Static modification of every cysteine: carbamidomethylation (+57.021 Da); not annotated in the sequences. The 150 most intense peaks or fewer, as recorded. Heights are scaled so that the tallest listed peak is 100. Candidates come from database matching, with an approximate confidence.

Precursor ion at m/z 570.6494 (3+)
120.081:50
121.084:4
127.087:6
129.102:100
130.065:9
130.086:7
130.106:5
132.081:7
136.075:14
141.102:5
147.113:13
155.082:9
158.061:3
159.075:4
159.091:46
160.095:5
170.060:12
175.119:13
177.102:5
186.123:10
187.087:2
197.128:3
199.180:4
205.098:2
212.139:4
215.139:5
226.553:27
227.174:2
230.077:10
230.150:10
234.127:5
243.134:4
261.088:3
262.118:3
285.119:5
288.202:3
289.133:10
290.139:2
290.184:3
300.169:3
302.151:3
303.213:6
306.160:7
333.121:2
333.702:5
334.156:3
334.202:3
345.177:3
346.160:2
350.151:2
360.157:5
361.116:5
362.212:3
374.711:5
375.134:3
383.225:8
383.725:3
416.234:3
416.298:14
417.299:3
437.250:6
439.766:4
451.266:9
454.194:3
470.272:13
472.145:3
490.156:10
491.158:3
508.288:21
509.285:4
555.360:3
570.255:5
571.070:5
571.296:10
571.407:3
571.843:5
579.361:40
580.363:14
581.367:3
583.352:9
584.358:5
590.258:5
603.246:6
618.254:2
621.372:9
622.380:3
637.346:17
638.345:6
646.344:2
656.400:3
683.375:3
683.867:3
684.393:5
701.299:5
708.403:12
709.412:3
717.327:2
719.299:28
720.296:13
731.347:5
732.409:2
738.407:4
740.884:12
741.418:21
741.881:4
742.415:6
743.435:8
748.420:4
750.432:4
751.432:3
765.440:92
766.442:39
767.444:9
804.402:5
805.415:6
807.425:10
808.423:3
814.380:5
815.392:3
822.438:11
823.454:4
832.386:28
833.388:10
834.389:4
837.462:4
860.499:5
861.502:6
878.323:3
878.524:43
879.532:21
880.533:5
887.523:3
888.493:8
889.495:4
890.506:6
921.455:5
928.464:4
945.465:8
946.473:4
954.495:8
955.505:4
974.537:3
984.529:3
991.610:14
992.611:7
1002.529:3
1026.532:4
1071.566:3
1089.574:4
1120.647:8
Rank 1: RIEAITGFNSLAYVR
Probability correct: 0.99
Modified residues: none
Elemental formula: C77H124N22O22
Calculated monoisotopic mass: 1708.9261 Da
Mass error: +0.2 ppm
Matched intensity: 21%
Bonds covered: 10 of 14
Residues the ladder does not order: R1-A4, Y13-V14
Annotation: immonium F 120.081, immonium F+i 121.084, b(2)-NH3²⁺ 127.087, immonium Y 136.075, y(1) 175.119, b(6)-H2O²⁺ 333.702, b(6)-H2O²⁺+i 334.202, b(7)-H2O²⁺ 362.212, y(3) 437.250, b(4) 470.272, y(4) 508.288, a(5) 555.360, b(5) 583.352, b(5)+i 584.358, y(5) 621.372, y(5)+i 622.380, b(12)²⁺ 637.346, y(6) 708.403, y(6)+i 709.412, b(7) 741.418, b(7)+i 742.415, y(7)-NH3 805.415, y(7) 822.438, a(8) 860.499, b(8) 888.493, b(8)+i 889.495, a(9) 974.537, b(9)-H2O 984.529, b(9) 1002.529, y(9) 1026.532, b(10)-H2O 1071.566, b(10) 1089.574

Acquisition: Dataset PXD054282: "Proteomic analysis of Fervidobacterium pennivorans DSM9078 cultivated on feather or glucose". The sample under study is from Fervidobacterium pennivorans DSM 9078. The sample: strain: DSM 9078; genome: CP003260. The proteins were cleaved with trypsin. Data were collected on Orbitrap Exploris 480.